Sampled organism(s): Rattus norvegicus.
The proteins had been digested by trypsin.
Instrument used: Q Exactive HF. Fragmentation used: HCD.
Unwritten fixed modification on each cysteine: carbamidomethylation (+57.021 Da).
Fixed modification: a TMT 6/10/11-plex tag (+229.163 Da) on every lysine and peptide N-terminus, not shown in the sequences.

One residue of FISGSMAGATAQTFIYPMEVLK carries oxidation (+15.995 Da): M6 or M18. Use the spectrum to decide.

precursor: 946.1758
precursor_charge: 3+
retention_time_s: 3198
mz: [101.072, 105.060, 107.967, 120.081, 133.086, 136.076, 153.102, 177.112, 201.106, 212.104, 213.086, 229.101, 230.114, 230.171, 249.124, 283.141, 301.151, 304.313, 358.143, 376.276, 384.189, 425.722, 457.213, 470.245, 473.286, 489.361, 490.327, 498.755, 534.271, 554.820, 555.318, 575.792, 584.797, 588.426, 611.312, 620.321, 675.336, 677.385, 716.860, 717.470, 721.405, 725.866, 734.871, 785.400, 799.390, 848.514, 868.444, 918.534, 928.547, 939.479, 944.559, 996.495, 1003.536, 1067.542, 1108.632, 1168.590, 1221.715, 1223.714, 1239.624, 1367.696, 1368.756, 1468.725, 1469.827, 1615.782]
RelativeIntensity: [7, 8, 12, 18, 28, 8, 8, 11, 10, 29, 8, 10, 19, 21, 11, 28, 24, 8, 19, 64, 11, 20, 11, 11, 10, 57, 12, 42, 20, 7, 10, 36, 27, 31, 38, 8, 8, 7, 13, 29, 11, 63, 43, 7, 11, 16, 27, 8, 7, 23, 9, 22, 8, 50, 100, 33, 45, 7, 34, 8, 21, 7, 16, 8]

A fit to b9 at 1067.542, y7 at 1108.632 and y8 at 1221.715 is obtained with M6 and not with M18. The modification is assigned to M6: FISGSM[+15.9949]AGATAQTFIYPMEVLK.

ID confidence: 99%
Identified fragments: 1108.632 is y7; 376.276 is y1; 489.361 is y2; 1067.542 is b9; 1221.715 is y8; 1239.624 is b11; 1168.590 is b10; 588.426 is y3; 717.470 is y4; 212.104 is QT-H2O internal; 283.141 is TAQ-H2O internal; 868.444 is b6; 301.151 is TAQ internal; 939.479 is b7; 996.495 is b8; 230.171 is cleaved tag; 1368.756 is y9; 358.143 is PME internal; 230.114 is QT internal; 120.081 is imm F; 1469.827 is y10; 848.514 is y5; 490.327 is b2; 249.124 is TF internal; 457.213 is PMEV internal; 721.405 is b5; 473.286 is y6²⁺; 201.106 is PM-CO internal; 229.101 is PM internal; 136.076 is imm Y; 1003.536 is b9-CH4SO; 1615.782 is b14; 1367.696 is b12; 101.072 is imm Q; 554.820 is y7²⁺; 1468.725 is b13; 928.547 is y6-NH3